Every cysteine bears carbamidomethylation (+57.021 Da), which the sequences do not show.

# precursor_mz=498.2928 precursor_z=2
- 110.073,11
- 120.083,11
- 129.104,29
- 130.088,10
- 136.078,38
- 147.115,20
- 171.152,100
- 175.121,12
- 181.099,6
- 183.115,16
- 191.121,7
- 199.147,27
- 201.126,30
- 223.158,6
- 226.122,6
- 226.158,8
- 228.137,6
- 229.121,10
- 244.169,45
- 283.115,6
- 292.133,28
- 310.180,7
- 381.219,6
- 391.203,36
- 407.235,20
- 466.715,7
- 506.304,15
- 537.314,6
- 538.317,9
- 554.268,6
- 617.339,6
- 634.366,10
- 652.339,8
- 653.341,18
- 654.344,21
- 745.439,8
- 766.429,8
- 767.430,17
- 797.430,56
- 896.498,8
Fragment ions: 147.115: y1 | 244.169: y2 | 407.235: y3 | 506.304: y4 | 634.366: y5 | 797.430: y6 | 896.498: y7 | 199.147: b2 | 129.104: y1-H2O | 130.088: y1-NH3 | 226.158: y2-H2O | 617.339: y5-NH3 | 171.152: a2 | 228.137: internal QV | 292.133: internal YQ | 391.203: internal VYQ | 554.268: internal YQVY | 136.078: immonium Y
Proposed sequence: VVYQVYPK
Confidence: fairly confident, 90%
Modifications: none
Precursor mass error: +22.4 ppm
Intensity explained: 66%
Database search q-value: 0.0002
Observed mass: 994.571 Da

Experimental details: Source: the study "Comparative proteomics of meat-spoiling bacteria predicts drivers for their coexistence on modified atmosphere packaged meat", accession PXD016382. Digestion of the proteins employed trypsin. MS2 spectra: HCD, acquired on Q Exactive HF-X.